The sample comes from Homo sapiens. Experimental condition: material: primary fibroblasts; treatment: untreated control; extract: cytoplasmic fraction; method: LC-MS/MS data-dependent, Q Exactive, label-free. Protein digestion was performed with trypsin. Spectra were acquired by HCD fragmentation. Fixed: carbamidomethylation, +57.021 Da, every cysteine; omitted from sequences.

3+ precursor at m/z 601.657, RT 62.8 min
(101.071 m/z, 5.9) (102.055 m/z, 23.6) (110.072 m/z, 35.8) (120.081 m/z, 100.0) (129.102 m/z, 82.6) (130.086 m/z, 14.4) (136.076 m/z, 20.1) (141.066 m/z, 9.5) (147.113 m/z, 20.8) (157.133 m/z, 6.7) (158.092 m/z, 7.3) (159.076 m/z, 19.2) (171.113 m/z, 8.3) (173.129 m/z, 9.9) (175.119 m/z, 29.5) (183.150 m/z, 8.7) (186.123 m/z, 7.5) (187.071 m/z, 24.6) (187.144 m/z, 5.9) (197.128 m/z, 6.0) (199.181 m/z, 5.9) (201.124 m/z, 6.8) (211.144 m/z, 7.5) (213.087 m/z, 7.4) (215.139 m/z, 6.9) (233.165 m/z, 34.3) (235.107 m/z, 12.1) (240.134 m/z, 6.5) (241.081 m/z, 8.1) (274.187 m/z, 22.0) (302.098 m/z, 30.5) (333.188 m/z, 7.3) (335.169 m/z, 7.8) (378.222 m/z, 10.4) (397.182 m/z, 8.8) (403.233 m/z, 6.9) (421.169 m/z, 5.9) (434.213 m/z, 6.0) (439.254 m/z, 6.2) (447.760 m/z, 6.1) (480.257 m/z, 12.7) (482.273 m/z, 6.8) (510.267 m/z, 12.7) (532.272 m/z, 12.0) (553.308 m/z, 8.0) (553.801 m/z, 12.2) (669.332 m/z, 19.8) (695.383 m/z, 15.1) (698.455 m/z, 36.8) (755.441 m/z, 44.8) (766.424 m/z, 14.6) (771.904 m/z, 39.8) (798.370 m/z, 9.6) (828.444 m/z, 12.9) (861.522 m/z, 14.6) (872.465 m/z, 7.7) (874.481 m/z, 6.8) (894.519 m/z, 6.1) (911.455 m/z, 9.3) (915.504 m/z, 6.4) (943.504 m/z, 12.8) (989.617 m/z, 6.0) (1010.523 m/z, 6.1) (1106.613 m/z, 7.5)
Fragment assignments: 175.119 is y1+ +R | 274.187 is y2+ +V | 403.233 is y3+ +E | 532.272 is y4+ +E | 669.332 is y5+ +H | 335.169 is y5++ | 798.370 is y6+ +E | 911.455 is y7+ +L | 1010.523 is y8+ +V | 771.904 is y12++ | 828.444 is y13++ +I | 158.092 is y1-NH3+ | 233.165 is a2+ | 434.213 is internal YNR | 102.055 is imm. E | 110.072 is imm. H | 120.081 is imm. F | 136.076 is imm. Y
Sequences that fit:
  FIYNRVVLEHEEVR 99%
Molecular formula: C82H127N23O23
Calculated monoisotopic mass: 1801.9475 Da
Matched intensity: 40%
Protein: Coatomer subunit gamma-1 (COPG1, Q9Y678)
Position in protein: 475-488
Species: Homo sapiens
Precursor neutral mass: 1801.949 Da
Residues the ladder does not order: Y3-V6